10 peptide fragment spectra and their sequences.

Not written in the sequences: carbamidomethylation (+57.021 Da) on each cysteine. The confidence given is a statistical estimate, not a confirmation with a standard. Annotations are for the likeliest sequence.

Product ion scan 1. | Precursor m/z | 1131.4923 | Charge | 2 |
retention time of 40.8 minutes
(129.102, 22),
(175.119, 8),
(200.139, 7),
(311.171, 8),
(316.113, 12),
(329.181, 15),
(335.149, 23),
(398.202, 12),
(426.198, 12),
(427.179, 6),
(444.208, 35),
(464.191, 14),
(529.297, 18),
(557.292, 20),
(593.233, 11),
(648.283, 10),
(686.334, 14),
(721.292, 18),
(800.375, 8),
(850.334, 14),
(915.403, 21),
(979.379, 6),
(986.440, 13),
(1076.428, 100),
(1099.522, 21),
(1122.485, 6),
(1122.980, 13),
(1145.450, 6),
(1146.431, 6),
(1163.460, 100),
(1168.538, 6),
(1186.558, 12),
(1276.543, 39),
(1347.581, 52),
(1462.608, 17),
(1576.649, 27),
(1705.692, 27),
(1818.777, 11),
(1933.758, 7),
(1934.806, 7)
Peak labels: y1 175.12, y2 335.15, y3 464.19, y4 593.23, y5 721.29, y6 850.33, y7 979.38, y8 1076.43, y9 1163.46, y10 1276.54, y11 1347.58, y12 1462.61, y13 1576.65, y14 1705.69, y15 1818.78, b2 200.14, b3 329.18, b4 444.21, b5 557.29, b6 686.33, b7 800.38, b8 915.40, b9 986.44, b10 1099.52, b11 1186.56, y9-H2O 1145.45, y9-NH3 1146.43, b3-H2O 311.17, b4-H2O 426.20, b4-NH3 427.18, b11-H2O 1168.54, a5 529.30, precursor-H2O++ 1122.49, precursor-NH3++ 1122.98, int(AED) 316.11
Ranked matches:
- KAEDIENDALSPEEQEECR, almost certain
PTMs: only the fixed ones | Elemental formula: C90H144N26O40S | Cleavages seen: 17 of 18

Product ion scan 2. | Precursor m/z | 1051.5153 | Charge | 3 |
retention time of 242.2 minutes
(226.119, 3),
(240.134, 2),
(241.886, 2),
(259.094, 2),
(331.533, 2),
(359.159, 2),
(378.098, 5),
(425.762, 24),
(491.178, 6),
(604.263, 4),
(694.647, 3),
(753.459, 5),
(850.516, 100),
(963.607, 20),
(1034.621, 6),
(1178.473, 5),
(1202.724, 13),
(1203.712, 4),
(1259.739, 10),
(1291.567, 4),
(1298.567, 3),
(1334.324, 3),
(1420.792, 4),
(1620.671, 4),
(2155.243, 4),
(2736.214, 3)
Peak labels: y7 753.46, y8 850.52, y8++ 425.76, y9 963.61, y10 1034.62, y12 1202.72, y13 1259.74, b3 378.10, b4 491.18, b5 604.26, b10 1178.47, b11 1291.57, b14 1620.67, int(GPA) 226.12, int(PAA) 240.13, int(EE) 259.09
Ranked matches:
- DM(+15.99)DLLGCLEDIEEALCGPAALPPAPSLLR, highly likely
PTMs: oxidation on M2 | Elemental formula: C135H222N34O46S3 | Cleavages seen: 12 of 28

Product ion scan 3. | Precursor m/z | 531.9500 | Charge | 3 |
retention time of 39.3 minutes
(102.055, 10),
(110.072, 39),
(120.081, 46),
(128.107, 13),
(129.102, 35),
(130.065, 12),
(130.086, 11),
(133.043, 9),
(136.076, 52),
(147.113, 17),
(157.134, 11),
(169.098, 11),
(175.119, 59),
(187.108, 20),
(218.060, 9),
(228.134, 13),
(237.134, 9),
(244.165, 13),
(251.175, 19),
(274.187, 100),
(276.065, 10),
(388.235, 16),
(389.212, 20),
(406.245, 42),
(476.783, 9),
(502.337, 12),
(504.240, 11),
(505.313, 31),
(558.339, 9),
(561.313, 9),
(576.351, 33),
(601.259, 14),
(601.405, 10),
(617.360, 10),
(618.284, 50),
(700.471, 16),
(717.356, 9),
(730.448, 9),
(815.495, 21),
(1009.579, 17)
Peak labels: y1 175.12, y2 274.19, y3 389.21, y4 504.24, y5 618.28, y6 717.36, b3 406.25, b4 505.31, b5 576.35, y5-NH3 601.26, b2-H2O 251.18, b3-H2O 388.24, b5-H2O 558.34, a1 128.11, int(VS-H2O) 169.10, int(VS) 187.11, int(HV) 237.13, immonium H 110.07
Ranked matches:
- (+42.01)-LLHVAVSDVNDDVR, highly likely
PTMs: acetylation on the N-terminus | Elemental formula: C68H112N20O24 | Cleavages seen: 9 of 13

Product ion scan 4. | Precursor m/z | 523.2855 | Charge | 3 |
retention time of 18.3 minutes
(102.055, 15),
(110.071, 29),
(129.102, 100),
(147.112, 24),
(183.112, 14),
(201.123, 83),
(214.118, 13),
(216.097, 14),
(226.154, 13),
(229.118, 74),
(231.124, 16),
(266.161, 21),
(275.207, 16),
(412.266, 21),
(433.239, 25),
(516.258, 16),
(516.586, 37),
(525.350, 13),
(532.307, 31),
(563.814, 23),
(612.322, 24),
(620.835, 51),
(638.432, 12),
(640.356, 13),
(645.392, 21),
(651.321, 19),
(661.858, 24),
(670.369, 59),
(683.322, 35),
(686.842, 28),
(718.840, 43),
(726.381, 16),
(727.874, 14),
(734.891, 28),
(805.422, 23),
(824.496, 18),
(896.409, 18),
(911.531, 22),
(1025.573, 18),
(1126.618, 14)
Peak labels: y1 147.11, y2 275.21, y3 412.27, y4 525.35, y5 638.43, y7 824.50, y8 911.53, y9 1025.57, y10 1126.62, y10++ 563.81, y11++ 620.84, y12++ 670.37, y13++ 734.89, b2 229.12, y1-H2O 129.10, y11-NH3++ 612.32, y12-NH3++ 661.86, y13-NH3++ 726.38, a2 201.12, int(VN) 214.12, int(NT) 216.10, int(HK) 266.16, immonium E 102.06, immonium H 110.07
Ranked matches:
- VEVNTNSGEIIHKK, almost certain
PTMs: none | Elemental formula: C67H114N20O23 | Cleavages seen: 12 of 13

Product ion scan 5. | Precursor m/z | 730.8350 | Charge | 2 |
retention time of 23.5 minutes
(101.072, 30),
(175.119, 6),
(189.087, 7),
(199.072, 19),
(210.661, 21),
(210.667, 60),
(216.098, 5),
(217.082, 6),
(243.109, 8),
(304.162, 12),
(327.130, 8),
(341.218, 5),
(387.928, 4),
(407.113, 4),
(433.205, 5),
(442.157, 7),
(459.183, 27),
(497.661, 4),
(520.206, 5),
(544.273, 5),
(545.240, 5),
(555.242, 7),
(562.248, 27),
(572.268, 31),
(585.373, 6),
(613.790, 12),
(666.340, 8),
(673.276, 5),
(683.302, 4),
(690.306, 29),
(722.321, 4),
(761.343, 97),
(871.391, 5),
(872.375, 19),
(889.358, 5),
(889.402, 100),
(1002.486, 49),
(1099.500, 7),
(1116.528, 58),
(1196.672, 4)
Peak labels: y1 175.12, y2 304.16, y3 433.21, y4 562.25, y5 690.31, y6 761.34, y7 889.40, y8 1002.49, y9 1116.53, b2 217.08, b4 459.18, b5 572.27, y5-NH3 673.28, y7-H2O 871.39, y7-NH3 872.38, y9-NH3 1099.50, y10-H2O++ 613.79, b2-H2O 199.07, b3-H2O 327.13, b4-NH3 442.16, b5-NH3 555.24, b6-NH3 683.30, a2 189.09, a5 544.27, precursor-NH3++ 722.32, int(QN) 243.11, immonium Q 101.07
Ranked matches:
- DTQNLQAQEEER, almost certain
PTMs: none | Elemental formula: C57H93N19O26 | Cleavages seen: 10 of 11

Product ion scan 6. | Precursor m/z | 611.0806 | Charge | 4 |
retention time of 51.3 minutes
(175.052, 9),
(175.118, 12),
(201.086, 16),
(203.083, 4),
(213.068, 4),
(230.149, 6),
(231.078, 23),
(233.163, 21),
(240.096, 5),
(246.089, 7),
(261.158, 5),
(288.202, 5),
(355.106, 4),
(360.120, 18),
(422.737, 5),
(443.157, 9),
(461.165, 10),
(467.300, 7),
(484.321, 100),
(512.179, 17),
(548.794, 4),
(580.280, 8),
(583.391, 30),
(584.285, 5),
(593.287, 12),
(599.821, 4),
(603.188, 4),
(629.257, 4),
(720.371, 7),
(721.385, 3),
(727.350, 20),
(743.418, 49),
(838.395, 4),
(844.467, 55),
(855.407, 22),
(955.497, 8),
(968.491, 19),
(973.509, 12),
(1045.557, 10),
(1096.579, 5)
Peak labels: y1 175.12, y4 580.28, y5 727.35, y6 855.41, y7 968.49, y8 1096.58, y8++ 548.79, y11++ 720.37, b2 261.16, a2 233.16
Ranked matches:
- FLEQQNKLLETKLQFYQNR as its M+1 isotope, highly likely
PTMs: none | Elemental formula: C111H174N30O32 | Cleavages seen: 8 of 18

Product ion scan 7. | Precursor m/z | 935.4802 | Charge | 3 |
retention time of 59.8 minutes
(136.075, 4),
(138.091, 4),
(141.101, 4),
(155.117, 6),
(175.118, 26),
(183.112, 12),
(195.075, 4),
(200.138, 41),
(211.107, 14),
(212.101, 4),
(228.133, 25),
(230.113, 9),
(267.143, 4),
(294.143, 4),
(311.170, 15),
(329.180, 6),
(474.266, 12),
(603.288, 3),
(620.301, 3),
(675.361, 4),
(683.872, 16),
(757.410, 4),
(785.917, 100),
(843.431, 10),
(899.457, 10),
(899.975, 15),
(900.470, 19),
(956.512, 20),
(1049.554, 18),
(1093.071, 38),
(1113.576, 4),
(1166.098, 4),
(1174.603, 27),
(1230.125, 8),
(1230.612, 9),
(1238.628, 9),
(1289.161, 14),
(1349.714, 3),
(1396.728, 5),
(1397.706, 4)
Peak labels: y1 175.12, y4 474.27, y8 899.46, y10 1113.58, y12++ 683.87, y13++ 757.41, y14++ 785.92, y15++ 843.43, y16++ 899.98, y17++ 956.51, y18++ 1049.55, y19++ 1093.07, y20++ 1174.60, y21++ 1238.63, y22++ 1289.16, b2 228.13, b3 329.18, b5 620.30, b20++ 1166.10, y12-NH3 1349.71, y12-NH3++ 675.36, y21-NH3++ 1230.13, b2-NH3 211.11, b3-H2O 311.17, a2 200.14, int(TQ-H2O) 212.10, int(TQ) 230.11, immonium Y 136.08, y16++ iso1 900.47
Ranked matches:
- NLTQYSWLLDGFPRTLPQAEALDR, almost certain
PTMs: none | Elemental formula: C127H194N34O38 | Cleavages seen: 15 of 23

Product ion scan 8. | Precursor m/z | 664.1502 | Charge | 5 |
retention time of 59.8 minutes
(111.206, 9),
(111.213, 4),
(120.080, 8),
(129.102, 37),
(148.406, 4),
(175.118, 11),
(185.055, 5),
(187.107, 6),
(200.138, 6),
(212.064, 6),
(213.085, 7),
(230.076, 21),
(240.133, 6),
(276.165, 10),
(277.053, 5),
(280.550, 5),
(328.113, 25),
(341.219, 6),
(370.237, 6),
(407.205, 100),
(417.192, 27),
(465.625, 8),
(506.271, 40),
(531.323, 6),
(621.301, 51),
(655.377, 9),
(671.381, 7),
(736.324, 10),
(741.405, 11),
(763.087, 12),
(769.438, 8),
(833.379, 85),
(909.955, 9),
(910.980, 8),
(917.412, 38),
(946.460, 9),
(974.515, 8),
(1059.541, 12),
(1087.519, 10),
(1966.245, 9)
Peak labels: y1 175.12, y2 276.17, y3 407.21, y4 506.27, y5 621.30, y6 736.32, y7 833.38, y7++ 417.19, y8 946.46, y9 1059.54, y21+++ 763.09, b2 230.08, b8 917.41, b10 1087.52, b2-H2O 212.06, int(AK) 200.14, int(PD) 213.09, int(PDD) 328.11, int(GVLA) 341.22, immonium F 120.08
Ranked matches:
- DNMLRGTEIGVLAKAFIDQGKLIPDDVMTR, highly likely
PTMs: none | Elemental formula: C144H242N40O45S2 | Cleavages seen: 13 of 29

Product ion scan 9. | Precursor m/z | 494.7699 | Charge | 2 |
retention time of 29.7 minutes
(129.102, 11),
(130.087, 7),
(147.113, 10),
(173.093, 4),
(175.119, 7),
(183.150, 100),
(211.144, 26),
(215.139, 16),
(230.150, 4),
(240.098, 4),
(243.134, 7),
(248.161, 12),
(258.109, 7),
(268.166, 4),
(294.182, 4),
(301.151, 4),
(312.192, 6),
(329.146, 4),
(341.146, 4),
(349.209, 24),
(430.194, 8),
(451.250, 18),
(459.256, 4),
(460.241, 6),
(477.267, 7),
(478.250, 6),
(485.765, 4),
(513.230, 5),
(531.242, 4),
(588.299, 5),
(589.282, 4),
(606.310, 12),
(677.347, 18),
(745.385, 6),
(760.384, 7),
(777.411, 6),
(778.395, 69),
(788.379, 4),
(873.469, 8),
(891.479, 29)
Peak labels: y1 147.11, y2 248.16, y3 349.21, y4 477.27, y5 606.31, y6 677.35, y7 778.40, y8 891.48, b2 211.14, b3 312.19, y1-H2O 129.10, y1-NH3 130.09, y2-H2O 230.15, y4-H2O 459.26, y4-NH3 460.24, y5-H2O 588.30, y5-NH3 589.28, y7-H2O 760.38, y8-H2O 873.47, b3-H2O 294.18, a2 183.15, precursor-H2O++ 485.77, int(TA) 173.09, int(LT) 215.14, int(Q(+0.98)Q) 258.11, int(AQ(+0.98)Q) 329.15, int(TAQ(+0.98)Q) 430.19
Ranked matches:
- PLTAQ(+0.98)QTTK, highly likely
- PLTAQQ(+0.98)TTK, less likely
Same sequence; the site is what is uncertain.
PTMs: deamidation on Q5 | Elemental formula: C42H73N11O16 | Cleavages seen: 8 of 8

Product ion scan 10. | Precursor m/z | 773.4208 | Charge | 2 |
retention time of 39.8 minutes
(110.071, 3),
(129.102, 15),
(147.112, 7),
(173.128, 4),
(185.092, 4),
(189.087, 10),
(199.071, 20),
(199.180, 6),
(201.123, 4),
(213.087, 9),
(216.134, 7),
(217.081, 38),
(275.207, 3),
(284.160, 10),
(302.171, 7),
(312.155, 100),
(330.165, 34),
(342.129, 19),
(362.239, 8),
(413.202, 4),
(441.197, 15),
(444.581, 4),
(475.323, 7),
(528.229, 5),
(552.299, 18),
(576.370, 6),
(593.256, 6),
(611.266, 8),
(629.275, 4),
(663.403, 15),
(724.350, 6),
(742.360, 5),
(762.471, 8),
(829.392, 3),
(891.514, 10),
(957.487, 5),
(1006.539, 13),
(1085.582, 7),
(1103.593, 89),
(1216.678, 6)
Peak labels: y1 147.11, y2 275.21, y3 362.24, y4 475.32, y5 576.37, y6 663.40, y7 762.47, y8 891.51, y9 1006.54, y10 1103.59, y10++ 552.30, y11 1216.68, b2 217.08, b3 330.17, y1-H2O 129.10, y10-H2O 1085.58, b2-H2O 199.07, b3-H2O 312.16, a2 189.09, a3 302.17, int(LS-CO) 173.13, int(PD-CO) 185.09, int(LS) 201.12, int(PD) 213.09, int(SK) 216.13, int(PDE) 342.13, int(PDEV) 441.20, int(PDEVS) 528.23, int(PDEVST) 629.28
Ranked matches:
- DTLLPDEVSTLSKK, almost certain
PTMs: none | Elemental formula: C67H116N16O25 | Cleavages seen: 12 of 13

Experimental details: In terms of species, the sample is from Homo sapiens. The protease here was trypsin. Fragmentation | HCD.